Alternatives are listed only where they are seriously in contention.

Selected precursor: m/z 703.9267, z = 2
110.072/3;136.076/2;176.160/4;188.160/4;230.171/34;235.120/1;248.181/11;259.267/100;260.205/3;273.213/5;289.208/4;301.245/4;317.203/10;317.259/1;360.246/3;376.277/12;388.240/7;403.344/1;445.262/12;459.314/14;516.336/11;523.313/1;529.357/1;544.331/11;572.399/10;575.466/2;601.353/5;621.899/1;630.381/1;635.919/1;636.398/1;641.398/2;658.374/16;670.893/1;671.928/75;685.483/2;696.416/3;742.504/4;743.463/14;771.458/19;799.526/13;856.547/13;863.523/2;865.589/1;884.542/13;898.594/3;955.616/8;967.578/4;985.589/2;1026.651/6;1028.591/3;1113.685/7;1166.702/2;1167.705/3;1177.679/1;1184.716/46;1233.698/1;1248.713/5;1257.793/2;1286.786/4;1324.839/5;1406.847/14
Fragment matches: 376.277 = y1+; 523.313 = y2+; 636.398 = y3+; 863.523 = y6+; 317.203 = b1+; 388.240 = b2+; 445.262 = b3+; 544.331 = b4+; 601.353 = b5+; 658.374 = b6+; 771.458 = b7+; 884.542 = b8+; 459.314 = y2-CH4SO+; 572.399 = y3-CH4SO+; 685.483 = y4-CH4SO+; 742.504 = y5-CH4SO+; 799.526 = y6-CH4SO+; 898.594 = y7-CH4SO+; 955.616 = y8-CH4SO+; 1026.651 = y9-CH4SO+; 967.578 = b9-CH4SO+; 289.208 = a1+; 360.246 = a2+; 516.336 = a4+; 630.381 = a6+; 743.463 = a7+; 856.547 = a8+; 671.928 = prec-CH4SO++; 1406.847 = prec+; 230.171 = whole tag
Proposed sequence: [+229.1629]-SAGVGGIIM[+15.9949]K[+229.1629]
Chance of being right: 99%
Close rivals: -
PTMs: a TMT 6/10/11-plex tag on the N-terminus, oxidation on M9 and a TMT 6/10/11-plex tag on K10
Intensity explained: 60%
Source protein: Uncharacterized N-acetyltransferase YjcF (yjcF, O31628)
Position in protein: 79-88
Organism: Bacillus subtilis
Precursor neutral mass: 1405.839 Da

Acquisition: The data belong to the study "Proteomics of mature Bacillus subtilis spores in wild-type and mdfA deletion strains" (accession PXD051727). The sample under study is from Bacillus subtilis PY79. Sample details: strain: PY79; material: mature spores; extract: high pH reversed-phase peptide fraction; fraction: 6. Protein cleavage by trypsin. Instrument: Orbitrap Fusion.